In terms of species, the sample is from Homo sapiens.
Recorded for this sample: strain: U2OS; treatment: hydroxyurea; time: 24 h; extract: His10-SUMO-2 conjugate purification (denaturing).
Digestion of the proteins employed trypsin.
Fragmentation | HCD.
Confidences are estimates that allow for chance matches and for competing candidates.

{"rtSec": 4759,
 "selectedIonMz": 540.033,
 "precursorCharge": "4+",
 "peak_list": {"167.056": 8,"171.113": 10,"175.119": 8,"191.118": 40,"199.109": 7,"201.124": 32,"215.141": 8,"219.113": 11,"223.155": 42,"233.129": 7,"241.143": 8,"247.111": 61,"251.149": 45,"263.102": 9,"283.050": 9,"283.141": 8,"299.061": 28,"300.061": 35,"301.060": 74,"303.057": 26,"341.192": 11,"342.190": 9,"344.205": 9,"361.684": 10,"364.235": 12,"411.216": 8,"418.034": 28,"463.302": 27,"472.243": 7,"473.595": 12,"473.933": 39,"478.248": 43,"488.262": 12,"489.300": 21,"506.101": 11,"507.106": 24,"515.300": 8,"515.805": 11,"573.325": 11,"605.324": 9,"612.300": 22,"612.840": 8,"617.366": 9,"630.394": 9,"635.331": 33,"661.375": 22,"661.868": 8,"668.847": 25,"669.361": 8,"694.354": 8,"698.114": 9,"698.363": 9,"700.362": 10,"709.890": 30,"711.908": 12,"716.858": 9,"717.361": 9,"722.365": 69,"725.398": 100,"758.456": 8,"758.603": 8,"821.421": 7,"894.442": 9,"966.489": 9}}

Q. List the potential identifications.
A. HILVFDPKQEEVSFFHGK (prob. 99%)

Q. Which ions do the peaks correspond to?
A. {"y3": 341.192, "y4": 488.262, "y5": 635.331, "y6": 722.365, "y6++": 361.684, "y7": 821.421, "y7++": 411.216, "y12++": 716.858, "y12+++": 478.248, "b2": 251.149, "b3": 364.235, "b4": 463.302, "b6": 725.398, "b11++": 668.847, "a2": 223.155, "int PKQEE": 612.300, "y12++ 13C": 717.361}

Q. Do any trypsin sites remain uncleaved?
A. 1, C-terminal to K8.

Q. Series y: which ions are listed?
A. y3, y4, y5, y6, y7 and y12.

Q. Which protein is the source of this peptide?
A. Kinesin-like protein KIF18A (KIF18A, Q8NI77), residues 40 to 57.